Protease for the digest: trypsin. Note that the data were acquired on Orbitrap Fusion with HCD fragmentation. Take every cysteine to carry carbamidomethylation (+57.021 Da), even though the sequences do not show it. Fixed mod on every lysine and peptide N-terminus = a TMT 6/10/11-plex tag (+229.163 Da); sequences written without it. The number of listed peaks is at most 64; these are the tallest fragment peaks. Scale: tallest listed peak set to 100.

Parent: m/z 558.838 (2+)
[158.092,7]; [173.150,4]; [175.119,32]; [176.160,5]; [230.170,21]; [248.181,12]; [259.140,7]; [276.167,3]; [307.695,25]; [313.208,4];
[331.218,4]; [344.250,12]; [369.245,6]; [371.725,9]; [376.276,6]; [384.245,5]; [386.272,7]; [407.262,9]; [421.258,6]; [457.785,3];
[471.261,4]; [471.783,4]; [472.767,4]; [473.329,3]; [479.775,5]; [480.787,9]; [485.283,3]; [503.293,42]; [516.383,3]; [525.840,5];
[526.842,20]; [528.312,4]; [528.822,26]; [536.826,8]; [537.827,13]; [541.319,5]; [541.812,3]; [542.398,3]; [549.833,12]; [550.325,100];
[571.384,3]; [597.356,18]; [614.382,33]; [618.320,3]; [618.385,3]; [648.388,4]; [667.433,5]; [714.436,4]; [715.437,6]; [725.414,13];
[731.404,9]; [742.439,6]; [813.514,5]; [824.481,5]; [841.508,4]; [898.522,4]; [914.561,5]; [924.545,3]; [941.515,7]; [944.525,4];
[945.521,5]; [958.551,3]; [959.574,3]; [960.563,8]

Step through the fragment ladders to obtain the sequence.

Precursor m/z 558.838 at 2+ works out to 1115.661 Da neutral mass.

y ladder, read from the C-terminal end, beginning with water plus a proton (19.018):
y1 175.119: +156.101 = R
y2 276.167: +101.048 = T
y4 503.293: +227.126 = maybe A + R, or L/I + N, or Q + V; order not shown
y5 618.320: +115.027 = D
y6 731.404: +113.084 = L/I
Delta mass, final y ion to intact peptide (MH+): 385.26 = R with the terminal +229.16

b series, read from the N-terminus, starting from a proton (1.007):
b1 386.272: +385.265 = R with the terminal +229.16
b3 614.382: +228.110 = maybe D + L/I, or E + V, or M + P; order not shown
b4 742.439: +128.057 = Q
b5 841.508: +99.069 = V
From the end of the b ladder to the whole peptide (MH+, less water): 257.15 = maybe R + T; order not shown

The matched peptide reads RLDQVTR and has a calculated mass of 1115.661 Da. The mass differences alone cannot distinguish L from I.

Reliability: confident
Marked peaks: 550.325 is precursor-NH3++; 503.293 is y4; 614.382 is b3; 175.119 is y1; 230.170 is intact tag; 597.356 is b3-NH3; 725.414 is b4-NH3; 549.833 is precursor-H2O++; 731.404 is y6; 371.725 is b4++; 259.140 is y2-NH3; 386.272 is b1; 158.092 is y1-NH3; 742.439 is b4; 421.258 is b5++; 824.481 is b5-NH3; 813.514 is a5; 471.783 is b6++; 841.508 is b5; 485.283 is y4-H2O; 924.545 is b6-H2O; 618.320 is y5; 276.167 is y2